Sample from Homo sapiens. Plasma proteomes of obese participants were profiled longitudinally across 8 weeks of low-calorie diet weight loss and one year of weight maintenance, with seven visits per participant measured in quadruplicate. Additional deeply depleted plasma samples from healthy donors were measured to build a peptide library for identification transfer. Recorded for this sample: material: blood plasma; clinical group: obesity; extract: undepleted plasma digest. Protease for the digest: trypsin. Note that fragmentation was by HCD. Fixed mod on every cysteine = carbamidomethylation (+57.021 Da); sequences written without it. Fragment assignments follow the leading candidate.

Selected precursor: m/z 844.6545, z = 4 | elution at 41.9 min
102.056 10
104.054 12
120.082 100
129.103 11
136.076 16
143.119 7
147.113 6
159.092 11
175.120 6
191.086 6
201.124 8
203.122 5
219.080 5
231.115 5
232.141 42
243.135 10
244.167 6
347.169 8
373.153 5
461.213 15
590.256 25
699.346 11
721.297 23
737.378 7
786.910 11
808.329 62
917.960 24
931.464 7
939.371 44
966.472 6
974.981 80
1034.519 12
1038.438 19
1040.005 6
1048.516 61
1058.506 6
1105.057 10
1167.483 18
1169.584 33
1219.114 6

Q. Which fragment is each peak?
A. {"175.120": "y1", "232.141": "y2", "347.169": "y3", "461.213": "y4", "590.256": "y5", "721.297": "y6", "808.329": "y7", "939.371": "y8", "1038.438": "y9", "1167.483": "y10", "737.378": "b13++", "786.910": "b14++", "917.960": "b16++", "974.981": "b17++", "1048.516": "b18++", "699.346": "b18+++", "1105.057": "b19++", "1169.584": "b20++", "1219.114": "b21++", "966.472": "b17-NH3++", "1040.005": "b18-NH3++", "191.086": "internal-MS-CO", "219.080": "internal-MS", "243.135": "internal-LE", "102.056": "immonium E", "104.054": "immonium M", "120.082": "immonium F", "136.076": "immonium Y"}

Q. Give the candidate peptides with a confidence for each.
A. GRFPLYNLGFGHNVDFNFLEVMSMENN[Deamidated]GR (confidence 99%)

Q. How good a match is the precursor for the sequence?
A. Theory gives m/z 844.6473; the error is then +8.5 ppm.

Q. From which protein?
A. Inter-alpha-trypsin inhibitor heavy chain H1 (ITIH1, P19827), residues 426 to 454.

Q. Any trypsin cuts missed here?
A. 1, C-terminal to R2.

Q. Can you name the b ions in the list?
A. b13, b14, b16, b17, b18, b19, b20 and b21.